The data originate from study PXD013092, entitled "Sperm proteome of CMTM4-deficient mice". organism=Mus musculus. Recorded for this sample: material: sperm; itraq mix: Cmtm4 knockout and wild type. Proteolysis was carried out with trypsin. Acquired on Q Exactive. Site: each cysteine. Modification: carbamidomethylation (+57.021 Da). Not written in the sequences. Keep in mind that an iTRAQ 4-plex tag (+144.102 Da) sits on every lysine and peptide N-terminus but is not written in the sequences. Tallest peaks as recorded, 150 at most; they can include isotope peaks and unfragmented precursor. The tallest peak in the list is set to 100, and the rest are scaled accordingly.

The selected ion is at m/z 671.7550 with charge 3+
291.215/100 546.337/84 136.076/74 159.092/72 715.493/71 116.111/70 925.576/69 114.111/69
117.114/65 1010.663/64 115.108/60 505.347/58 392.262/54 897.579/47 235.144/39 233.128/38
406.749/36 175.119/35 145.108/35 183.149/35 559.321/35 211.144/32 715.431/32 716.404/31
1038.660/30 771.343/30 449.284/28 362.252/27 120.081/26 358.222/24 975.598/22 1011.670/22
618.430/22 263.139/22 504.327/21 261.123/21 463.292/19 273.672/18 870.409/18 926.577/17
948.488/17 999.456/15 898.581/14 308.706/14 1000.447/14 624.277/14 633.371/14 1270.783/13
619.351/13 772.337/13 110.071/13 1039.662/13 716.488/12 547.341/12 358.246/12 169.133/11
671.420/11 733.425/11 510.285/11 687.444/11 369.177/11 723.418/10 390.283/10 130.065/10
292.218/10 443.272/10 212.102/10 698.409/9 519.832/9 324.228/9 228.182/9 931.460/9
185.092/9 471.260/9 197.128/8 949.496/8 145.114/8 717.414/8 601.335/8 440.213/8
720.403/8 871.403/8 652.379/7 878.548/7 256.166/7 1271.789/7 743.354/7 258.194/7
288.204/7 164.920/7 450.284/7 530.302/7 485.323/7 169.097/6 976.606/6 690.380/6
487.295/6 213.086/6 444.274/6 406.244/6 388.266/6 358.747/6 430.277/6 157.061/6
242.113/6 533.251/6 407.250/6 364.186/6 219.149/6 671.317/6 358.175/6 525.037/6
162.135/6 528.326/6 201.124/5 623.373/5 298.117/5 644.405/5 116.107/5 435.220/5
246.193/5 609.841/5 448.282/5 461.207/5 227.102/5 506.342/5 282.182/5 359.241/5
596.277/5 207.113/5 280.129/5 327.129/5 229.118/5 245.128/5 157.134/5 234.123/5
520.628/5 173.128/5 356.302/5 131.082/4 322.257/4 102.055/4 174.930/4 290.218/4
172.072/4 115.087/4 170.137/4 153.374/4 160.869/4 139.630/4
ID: RFPVAPLIPYPLITK
Match confidence: 99%
Other candidates: none
Modified residues: only the fixed ones
Chemical formula: C94[13C]6H161N21[15N]2O20
Monoisotopic mass: 2012.2430 Da
Mass error: +0.1 ppm
Matched intensity: 50%
Bond coverage: 12 of 14
Neutral mass: 2012.243 Da
Stretches of unproven order: R1-F2, P3-V4
Matched peaks: {"114.111": "tag reporter", "115.108": "tag reporter", "116.107": "tag reporter", "116.111": "tag reporter", "117.114": "tag reporter", "120.081": "F immonium", "136.076": "Y immonium", "145.108": "whole tag", "282.182": "internal APL", "291.215": "y1", "292.218": "y1 M+1", "324.228": "internal PLI", "358.175": "internal PYP", "358.222": "b5^2", "358.246": "y5^2", "358.747": "y5^2 M+1", "392.262": "y2", "406.749": "b6^2", "407.250": "b6^2 M+1", "448.282": "b2", "463.292": "b7^2", "471.260": "internal IPYP", "487.295": "internal LIPY", "505.347": "y3", "519.832": "b8^2", "618.430": "y4", "644.405": "b4", "687.444": "a5", "698.409": "b11^2", "715.431": "b5", "715.493": "y5", "878.548": "y6", "897.579": "a7", "898.581": "a7 M+1", "925.576": "b7", "926.577": "b7 M+1", "975.598": "y7", "976.606": "y7 M+1", "1010.663": "a8", "1011.670": "a8 M+1", "1038.660": "b8", "1039.662": "b8 M+1"}